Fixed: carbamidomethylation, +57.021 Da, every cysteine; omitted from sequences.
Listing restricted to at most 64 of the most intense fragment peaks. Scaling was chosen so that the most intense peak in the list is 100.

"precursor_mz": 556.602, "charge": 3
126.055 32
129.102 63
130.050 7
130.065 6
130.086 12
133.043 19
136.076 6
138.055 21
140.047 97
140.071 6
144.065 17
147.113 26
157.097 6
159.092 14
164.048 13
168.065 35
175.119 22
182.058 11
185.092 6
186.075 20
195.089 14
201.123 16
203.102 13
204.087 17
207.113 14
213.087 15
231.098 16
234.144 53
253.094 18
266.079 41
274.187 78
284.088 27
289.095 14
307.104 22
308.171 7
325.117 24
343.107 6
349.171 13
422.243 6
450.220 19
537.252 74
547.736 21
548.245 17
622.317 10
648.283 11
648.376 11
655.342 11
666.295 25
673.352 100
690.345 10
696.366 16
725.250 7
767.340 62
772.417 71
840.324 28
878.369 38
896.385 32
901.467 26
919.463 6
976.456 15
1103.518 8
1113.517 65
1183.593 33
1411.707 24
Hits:
  KGIESTGVETESTDSK (prob. 0.99)
Modified residues: none
Formula: C67H114N18O31
Calculated monoisotopic mass: 1666.7897 Da
Intensity explained: 40%
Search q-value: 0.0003
Protein's organism: Nematostella vectensis
Precursor neutral mass: 1666.784 Da
Stretches of unproven order: K1-G7
Assigned peaks: b7 (673.352) | y5 (537.252) | b8 (772.417) | y1-H2O (129.102) | y7 (767.340) | y2 (234.144) | y8-H2O (878.369) | y8 (896.385) | b9 (901.467) | y1 (147.113) | y6 (666.295) | y4 (450.220) | y3 (349.171) | y1-NH3 (130.086) | b7-H2O (655.342) | y6-H2O (648.283)

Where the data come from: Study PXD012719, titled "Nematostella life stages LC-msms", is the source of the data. The sample is from Nematostella vectensis. The protease used was trypsin. Instrument: Q Exactive. Charge deconvolution was applied to those fragments whose charge was readable.